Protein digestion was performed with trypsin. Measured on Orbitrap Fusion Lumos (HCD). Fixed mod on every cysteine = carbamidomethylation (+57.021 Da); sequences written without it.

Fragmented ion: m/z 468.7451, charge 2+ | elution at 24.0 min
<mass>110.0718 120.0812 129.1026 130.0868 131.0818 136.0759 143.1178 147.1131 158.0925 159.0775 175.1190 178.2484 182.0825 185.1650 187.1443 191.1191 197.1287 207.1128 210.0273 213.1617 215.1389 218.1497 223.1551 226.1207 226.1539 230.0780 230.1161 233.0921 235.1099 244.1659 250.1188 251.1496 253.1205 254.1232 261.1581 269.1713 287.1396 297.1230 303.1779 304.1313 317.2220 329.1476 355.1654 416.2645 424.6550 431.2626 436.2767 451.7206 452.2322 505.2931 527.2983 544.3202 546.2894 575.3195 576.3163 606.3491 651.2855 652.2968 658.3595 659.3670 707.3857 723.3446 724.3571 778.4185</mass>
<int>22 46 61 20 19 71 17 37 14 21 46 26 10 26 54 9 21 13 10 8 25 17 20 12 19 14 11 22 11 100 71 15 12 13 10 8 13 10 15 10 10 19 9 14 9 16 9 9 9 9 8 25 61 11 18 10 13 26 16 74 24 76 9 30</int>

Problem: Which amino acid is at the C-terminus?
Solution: R, that is, arginine.

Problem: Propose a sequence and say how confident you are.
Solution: SAAYQLAGR (prob. 90%)

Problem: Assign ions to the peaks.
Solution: 131.0818 a2, 136.0759 imm. Y, 158.0925 y1-NH3, 159.0775 b2, 175.1190 y1, 230.1161 b3, 303.1779 y3, 416.2645 y4, 527.2983 y5-NH3, 544.3202 y5, 707.3857 y6, 778.4185 y7